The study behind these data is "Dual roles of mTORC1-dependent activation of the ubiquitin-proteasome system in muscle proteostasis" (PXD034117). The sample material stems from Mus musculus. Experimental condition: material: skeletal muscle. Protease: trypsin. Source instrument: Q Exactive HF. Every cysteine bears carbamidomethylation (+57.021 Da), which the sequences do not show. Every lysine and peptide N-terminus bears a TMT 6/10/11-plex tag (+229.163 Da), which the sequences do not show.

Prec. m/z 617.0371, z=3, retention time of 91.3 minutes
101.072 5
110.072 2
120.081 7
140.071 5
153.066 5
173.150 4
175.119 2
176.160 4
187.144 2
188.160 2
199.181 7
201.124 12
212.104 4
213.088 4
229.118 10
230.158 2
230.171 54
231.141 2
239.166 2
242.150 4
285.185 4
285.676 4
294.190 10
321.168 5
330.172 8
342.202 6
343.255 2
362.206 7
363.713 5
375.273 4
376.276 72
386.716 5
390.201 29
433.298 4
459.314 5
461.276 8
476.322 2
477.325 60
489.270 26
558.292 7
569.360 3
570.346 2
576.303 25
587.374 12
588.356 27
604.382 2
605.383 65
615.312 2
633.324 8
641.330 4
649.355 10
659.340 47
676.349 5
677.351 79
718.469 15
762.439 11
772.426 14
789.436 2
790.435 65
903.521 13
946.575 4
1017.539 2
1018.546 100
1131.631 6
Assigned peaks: 376.276 (y(1)), 477.325 (y(2)), 239.166 (y(2)++), 605.383 (y(3)), 718.469 (y(4)), 946.575 (y(6)), 390.201 (b(1)), 489.270 (b(2)), 576.303 (b(3)), 677.351 (b(4)), 790.435 (b(5)), 903.521 (b(6)), 1018.546 (b(7)), 1131.631 (b(8)), 459.314 (y(2)-H2O), 230.158 (y(2)-H2O++), 587.374 (y(3)-H2O), 588.356 (y(3)-NH3), 294.190 (y(3)-H2O++), 558.292 (b(3)-H2O), 659.340 (b(4)-H2O), 772.426 (b(5)-H2O), 362.206 (a(1)), 461.276 (a(2)), 649.355 (a(4)), 762.439 (a(5)), 201.124 (int LD-CO), 229.118 (int LD), 242.150 (int IQ), 342.202 (int LLD), 101.072 (immonium Q), 230.171 (cleaved tag)
Candidate: CVSTLLDLIQTK
Estimated probability: 99%
Competing matches: none
Precursor mass error: +5.3 ppm
Bond coverage: 11 of 11
Measured neutral mass: 1848.089 Da
Order not fixed by the main ion series: none